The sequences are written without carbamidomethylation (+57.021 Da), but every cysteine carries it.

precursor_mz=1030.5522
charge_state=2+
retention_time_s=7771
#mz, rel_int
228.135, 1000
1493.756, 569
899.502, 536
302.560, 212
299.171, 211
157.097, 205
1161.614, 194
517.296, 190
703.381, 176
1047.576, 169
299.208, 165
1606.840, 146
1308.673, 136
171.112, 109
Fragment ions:
517.296: y5
703.381: y6 +W
899.502: y8 +PV
157.097: b2 +GV
228.135: b3 +A
1161.614: b11
171.112: internal VA
299.171: internal AVQ
Candidate: GVAVQINAFNFPVWGALEK
Match probability: 0.90
Chemical formula: C98H146N24O25
Calculated mass: 2059.0891 Da
Error: +0.4 ppm
Intensity explained: 65%
Residues whose order the peaks leave open: G1-V2, V4-F11, P12-V13, G15-K19

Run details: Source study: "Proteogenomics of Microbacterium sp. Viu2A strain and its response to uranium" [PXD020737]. Organism: Microbacterium sp. Sample conditions: strain: Viu2A. The digestion used trypsin. Which instrument? Q Exactive HF.